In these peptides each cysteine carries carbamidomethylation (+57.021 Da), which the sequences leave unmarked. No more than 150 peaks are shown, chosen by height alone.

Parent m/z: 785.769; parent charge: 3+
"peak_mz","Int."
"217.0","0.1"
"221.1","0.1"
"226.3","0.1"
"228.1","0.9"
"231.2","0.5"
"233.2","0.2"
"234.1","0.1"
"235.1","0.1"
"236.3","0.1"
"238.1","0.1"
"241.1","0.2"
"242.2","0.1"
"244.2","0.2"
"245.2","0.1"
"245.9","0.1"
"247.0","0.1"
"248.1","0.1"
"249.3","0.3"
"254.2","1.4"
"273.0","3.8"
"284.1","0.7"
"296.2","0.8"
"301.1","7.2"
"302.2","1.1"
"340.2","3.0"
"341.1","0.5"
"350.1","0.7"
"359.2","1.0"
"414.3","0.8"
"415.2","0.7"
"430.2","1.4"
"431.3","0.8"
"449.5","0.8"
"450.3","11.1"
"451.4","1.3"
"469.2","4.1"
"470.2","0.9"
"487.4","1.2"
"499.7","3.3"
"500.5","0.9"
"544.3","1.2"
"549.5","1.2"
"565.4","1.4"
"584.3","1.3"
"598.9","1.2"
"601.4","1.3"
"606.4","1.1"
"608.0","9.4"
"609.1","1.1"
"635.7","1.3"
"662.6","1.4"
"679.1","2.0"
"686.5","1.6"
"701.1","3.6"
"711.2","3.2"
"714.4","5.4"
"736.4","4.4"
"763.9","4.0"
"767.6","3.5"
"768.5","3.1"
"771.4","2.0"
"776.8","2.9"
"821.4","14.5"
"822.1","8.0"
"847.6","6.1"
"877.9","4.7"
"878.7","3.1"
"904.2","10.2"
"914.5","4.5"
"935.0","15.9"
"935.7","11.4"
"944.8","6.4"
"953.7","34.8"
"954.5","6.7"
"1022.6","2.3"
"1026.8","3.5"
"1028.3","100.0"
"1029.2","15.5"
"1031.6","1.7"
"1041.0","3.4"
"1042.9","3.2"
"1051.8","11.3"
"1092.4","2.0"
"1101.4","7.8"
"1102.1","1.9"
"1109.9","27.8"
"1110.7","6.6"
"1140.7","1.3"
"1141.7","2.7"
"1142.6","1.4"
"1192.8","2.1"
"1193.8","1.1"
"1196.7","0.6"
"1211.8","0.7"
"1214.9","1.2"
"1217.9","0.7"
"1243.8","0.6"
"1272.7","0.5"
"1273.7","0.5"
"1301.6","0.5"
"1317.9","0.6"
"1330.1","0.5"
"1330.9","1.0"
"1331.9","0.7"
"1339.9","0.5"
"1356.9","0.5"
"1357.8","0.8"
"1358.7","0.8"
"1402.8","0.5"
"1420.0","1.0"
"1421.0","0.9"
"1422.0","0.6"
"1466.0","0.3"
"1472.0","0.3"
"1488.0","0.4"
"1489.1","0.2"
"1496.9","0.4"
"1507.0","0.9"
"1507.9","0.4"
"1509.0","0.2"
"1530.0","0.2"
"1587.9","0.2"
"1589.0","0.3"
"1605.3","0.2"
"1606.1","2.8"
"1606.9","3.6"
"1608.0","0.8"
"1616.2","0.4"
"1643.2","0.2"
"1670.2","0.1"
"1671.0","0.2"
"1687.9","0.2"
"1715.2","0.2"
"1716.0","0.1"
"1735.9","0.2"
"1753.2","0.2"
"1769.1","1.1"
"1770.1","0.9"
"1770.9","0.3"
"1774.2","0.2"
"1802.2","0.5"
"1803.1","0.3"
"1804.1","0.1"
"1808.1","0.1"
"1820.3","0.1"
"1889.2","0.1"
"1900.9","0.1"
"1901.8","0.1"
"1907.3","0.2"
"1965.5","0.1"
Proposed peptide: HYWNIGIAADTDR[+10.0083]GLLVPVVK[+8.0142]
P(correct): 99%
Molecular formula: C96[13C]12H169N23[15N]6O29
Calculated monoisotopic mass: 2354.2866 Da
Intensity explained: 61%
Bond coverage: 14 of 20
Species: Staphylococcus aureus
Observed mass: 2354.285 Da
Explained peaks: [(450.3, "y4"), (608.0, "y11^2"), (701.1, "y13^2"), (736.4, "y14^2"), (821.4, "y16^2"), (877.9, "y17^2"), (935.0, "y18^2"), (1028.3, "y19^2"), (1109.9, "y20^2"), (301.1, "b2"), (714.4, "b5"), (771.4, "b6"), (1026.8, "b9"), (1141.7, "b10"), (847.6, "b15^2"), (904.2, "b16^2"), (953.7, "b17^2"), (1051.8, "b19^2"), (469.2, "b3-H2O"), (451.4, "y4 M+1"), (470.2, "b3-H2O M+1"), (1142.6, "b10 M+1")]

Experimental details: This one is from Staphylococcus aureus subsp. aureus str. Newman. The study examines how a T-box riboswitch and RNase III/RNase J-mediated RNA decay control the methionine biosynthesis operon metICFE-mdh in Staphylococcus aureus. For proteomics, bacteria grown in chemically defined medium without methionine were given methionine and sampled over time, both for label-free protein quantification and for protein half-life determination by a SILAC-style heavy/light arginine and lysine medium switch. Recorded for this sample: strain: Newman; material: cells; medium: chemically defined medium without methionine; treatment: methionine addition after methionine deprivation; dose: 10 mM methionine. The proteins had been digested by trypsin. Fragment tolerance: 0.5 m/z.